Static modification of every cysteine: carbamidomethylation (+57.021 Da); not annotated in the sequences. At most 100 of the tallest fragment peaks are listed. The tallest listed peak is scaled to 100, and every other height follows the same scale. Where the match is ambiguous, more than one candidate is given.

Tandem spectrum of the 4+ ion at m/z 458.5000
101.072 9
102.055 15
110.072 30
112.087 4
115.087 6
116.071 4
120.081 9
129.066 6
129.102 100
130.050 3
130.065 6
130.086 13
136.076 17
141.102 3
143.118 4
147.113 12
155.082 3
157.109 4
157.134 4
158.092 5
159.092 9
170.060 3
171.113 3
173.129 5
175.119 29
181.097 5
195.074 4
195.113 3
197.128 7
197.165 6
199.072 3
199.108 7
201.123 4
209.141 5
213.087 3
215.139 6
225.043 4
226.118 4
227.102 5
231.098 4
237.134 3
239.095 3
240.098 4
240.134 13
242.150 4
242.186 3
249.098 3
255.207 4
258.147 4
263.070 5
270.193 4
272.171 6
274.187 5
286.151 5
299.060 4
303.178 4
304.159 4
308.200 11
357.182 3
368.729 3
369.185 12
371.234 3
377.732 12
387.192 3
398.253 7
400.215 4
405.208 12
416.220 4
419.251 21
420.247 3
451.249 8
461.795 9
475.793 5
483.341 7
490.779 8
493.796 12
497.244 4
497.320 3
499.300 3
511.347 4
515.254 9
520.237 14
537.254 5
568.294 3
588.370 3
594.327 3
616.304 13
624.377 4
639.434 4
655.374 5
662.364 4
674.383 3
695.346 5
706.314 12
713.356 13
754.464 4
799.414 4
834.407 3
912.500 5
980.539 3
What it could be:
#1 KIEKEIQQKWDTER (confidence 99%)
PTMs: none; Matched intensity: 21%; From protein: Leucine--tRNA ligase, cytoplasmic (LARS1, Q9P2J5); Location: 15-28; Neutral mass: 1829.971 Da; Residues whose order the peaks leave open: K4-Q8
Matched peaks:
101.072	imm(Q)
102.055	imm(E)
112.087	imm(R-NH3)
157.109	y1-H2O
158.092	y1-NH3
159.092	imm(W)
175.119	y1
242.186	b2
286.151	y2-H2O
304.159	y2
371.234	b3
387.192	y3-H2O
405.208	y3
490.779	b8-NH3(2+)
520.237	y4
537.254	y8-NH3(2+)
568.294	y13(3+)
706.314	y5
834.407	y6
980.539	b8-NH3

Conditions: organism=Homo sapiens. Experimental condition: material: peripheral blood mononuclear cells; treatment: untreated control; extract: cytoplasmic proteins; method: LC-MS/MS, Q Exactive. enzyme=trypsin. The experiment used HCD for fragmentation.